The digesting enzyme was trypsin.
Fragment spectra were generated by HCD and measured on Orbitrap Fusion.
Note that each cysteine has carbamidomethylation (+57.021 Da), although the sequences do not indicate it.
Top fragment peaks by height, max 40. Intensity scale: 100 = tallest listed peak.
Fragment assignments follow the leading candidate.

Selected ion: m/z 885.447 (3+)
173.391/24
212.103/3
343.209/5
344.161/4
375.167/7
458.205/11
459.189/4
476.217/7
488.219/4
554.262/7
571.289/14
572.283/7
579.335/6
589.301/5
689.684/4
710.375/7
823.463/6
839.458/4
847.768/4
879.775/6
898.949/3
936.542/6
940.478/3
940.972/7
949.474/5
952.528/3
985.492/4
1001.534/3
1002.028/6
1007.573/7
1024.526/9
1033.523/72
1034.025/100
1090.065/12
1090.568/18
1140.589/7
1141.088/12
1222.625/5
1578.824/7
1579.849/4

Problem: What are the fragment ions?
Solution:
| m/z | ion |
|---|---|
| 212.103 | b2 |
| 343.209 | y3 |
| 375.167 | b3 |
| 458.205 | b4-H2O |
| 459.189 | b4-NH3 |
| 476.217 | b4 |
| 571.289 | b5-H2O |
| 579.335 | y5 |
| 589.301 | b5 |
| 710.375 | y6 |
| 823.463 | y7 |
| 879.775 | parent-NH3 3+ |
| 898.949 | y15 2+ |
| 936.542 | y8 |
| 940.478 | y16-H2O 2+ |
| 940.972 | y16-NH3 2+ |
| 949.474 | y16 2+ |
| 1007.573 | y9 |
| 1024.526 | y18-H2O 2+ |
| 1033.523 | y18 2+ |
| 1034.025 | y18 2+ isotope |
| 1090.065 | y19 2+ |
| 1090.568 | y19 2+ isotope |
| 1140.589 | y20 2+ |
| 1141.088 | y20 2+ isotope |
| 1578.824 | y14 |

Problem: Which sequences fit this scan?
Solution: NPYTLPATW(diox)DDDLLAILMHVRPA, 90%

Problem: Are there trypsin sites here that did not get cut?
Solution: No missed cleavages.

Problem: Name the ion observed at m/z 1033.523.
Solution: m/z 1033.523, ion y18 2+, the last 18 residues (PATWDDDLLAILMHVRPA), charge 2+.

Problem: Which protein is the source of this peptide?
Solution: Oligopeptide-binding protein AppA (appA2, A0A0D8FSY8), residues 542 to 564.